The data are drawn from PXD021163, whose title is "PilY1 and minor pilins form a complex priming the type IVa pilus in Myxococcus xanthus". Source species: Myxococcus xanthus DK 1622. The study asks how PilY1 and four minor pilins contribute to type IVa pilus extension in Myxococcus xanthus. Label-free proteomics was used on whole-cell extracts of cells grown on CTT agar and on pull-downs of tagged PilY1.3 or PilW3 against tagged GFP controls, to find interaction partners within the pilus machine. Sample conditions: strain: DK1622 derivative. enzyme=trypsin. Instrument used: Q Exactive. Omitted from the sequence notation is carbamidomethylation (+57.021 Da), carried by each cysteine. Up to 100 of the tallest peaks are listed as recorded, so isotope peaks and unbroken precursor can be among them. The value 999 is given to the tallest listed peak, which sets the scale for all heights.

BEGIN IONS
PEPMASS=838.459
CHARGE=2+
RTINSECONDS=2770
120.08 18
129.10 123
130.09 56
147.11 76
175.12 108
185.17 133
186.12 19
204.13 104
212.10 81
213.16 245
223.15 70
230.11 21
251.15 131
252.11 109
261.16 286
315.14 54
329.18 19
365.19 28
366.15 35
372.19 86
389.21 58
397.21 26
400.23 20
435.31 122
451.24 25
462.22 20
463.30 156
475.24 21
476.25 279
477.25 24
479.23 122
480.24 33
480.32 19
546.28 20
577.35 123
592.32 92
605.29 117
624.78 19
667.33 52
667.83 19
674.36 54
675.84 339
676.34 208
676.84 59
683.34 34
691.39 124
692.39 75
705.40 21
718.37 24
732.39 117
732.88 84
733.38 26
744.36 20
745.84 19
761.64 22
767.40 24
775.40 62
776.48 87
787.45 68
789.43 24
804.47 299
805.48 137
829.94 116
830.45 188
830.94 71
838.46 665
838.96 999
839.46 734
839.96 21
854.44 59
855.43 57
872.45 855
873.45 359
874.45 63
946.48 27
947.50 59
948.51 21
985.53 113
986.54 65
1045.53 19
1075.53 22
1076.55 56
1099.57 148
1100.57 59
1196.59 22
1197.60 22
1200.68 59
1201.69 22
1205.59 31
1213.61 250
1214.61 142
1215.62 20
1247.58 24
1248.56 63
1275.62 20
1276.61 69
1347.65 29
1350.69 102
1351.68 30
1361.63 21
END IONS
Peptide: VLLHNNLPGLESQGGK (prob. 99%)
Formula: C73H122N22O23; Calculated monoisotopic mass: 1674.9053 Da
Peak annotations: y1-H2O 129.10, y1-NH3 130.09, y1 147.11, a2 185.17, y2-H2O 186.12, y2 204.13, b2 213.16, internal LH-CO 223.15, internal LH 251.15, internal HN 252.11, y3 261.16, internal LHN 365.19, internal HNN 366.15, y4-NH3 372.19, y4 389.21, internal PGLE 397.21, a4 435.31, b4 463.30, y5 476.25, y5 13C 477.25, internal LHNN 479.23, internal LHNN 13C 480.24, b5 577.35, b11-NH3²⁺ 592.32, y6 605.29, y13-NH3²⁺ 667.33, y13-NH3²⁺ 13C 667.83, b6-NH3 674.36, y13²⁺ 675.84, y13²⁺ 13C 676.34, y13²⁺ 13C2 676.84, b6 691.39, b6 13C 692.39, y7 718.37, y14²⁺ 732.39, y14²⁺ 13C 732.88, y14²⁺ 13C2 733.38, y8 775.40, a7 776.48, b7-NH3 787.45, b7 804.47, b7 13C 805.48, precursor-NH3²⁺ 829.94, precursor-NH3²⁺ 13C 830.45, precursor²⁺ 838.46, precursor²⁺ 13C 838.96, precursor²⁺ 13C2 839.46, precursor²⁺ 13C3 839.96, y9-H2O 854.44, y9-NH3 855.43, y9 872.45, y9 13C 873.45, y9 13C2 874.45, y10 985.53, y10 13C 986.54, y11 1099.57, y11 13C 1100.57, y12-NH3 1196.59, y12-NH3 13C 1197.60, b11 1200.68, b11 13C 1201.69, y12 1213.61, y12 13C 1214.61, y12 13C2 1215.62, y13 1350.69, y13 13C 1351.68